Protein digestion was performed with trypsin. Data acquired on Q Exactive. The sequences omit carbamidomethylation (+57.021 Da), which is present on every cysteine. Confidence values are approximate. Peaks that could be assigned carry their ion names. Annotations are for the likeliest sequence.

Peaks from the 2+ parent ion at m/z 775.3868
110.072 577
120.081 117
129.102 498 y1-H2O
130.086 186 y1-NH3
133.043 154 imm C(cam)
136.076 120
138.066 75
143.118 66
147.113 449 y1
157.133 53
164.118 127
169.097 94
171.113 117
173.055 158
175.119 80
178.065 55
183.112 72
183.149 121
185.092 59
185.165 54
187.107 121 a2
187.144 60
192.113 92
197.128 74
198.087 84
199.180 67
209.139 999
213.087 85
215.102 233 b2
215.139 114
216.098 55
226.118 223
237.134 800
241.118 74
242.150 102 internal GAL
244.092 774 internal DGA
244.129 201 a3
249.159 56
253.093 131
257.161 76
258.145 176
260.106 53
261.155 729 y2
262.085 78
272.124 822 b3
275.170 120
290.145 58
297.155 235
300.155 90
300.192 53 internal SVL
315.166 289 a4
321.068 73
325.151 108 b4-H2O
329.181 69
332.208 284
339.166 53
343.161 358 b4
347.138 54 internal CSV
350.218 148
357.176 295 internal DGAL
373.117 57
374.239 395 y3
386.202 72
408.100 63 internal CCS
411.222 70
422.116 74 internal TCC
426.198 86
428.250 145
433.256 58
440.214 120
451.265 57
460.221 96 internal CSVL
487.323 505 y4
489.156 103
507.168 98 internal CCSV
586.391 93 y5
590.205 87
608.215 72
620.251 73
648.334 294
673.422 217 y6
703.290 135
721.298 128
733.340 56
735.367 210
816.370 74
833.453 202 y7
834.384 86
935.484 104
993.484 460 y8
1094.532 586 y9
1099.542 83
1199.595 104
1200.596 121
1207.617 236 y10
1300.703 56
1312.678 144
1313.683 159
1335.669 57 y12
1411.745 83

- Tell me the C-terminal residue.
  It is lysine (K).

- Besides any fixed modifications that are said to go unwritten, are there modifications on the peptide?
  No modifications to list.

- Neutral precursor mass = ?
  1548.759 Da. Working: subtract the proton mass 1.00728 from the m/z, then multiply by 2.

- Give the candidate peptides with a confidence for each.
  VDGALTCCSVLINK
Probability correct: 0.99

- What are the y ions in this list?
  y1, y2, y3, y4, y5, y6, y7, y8, y9, y10 and y12.

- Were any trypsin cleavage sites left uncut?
  None present.

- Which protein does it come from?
  Dimethylarginine dimethylaminohydrolase 1 (ddah1, A0A8C4HNV5), residues 265 to 278.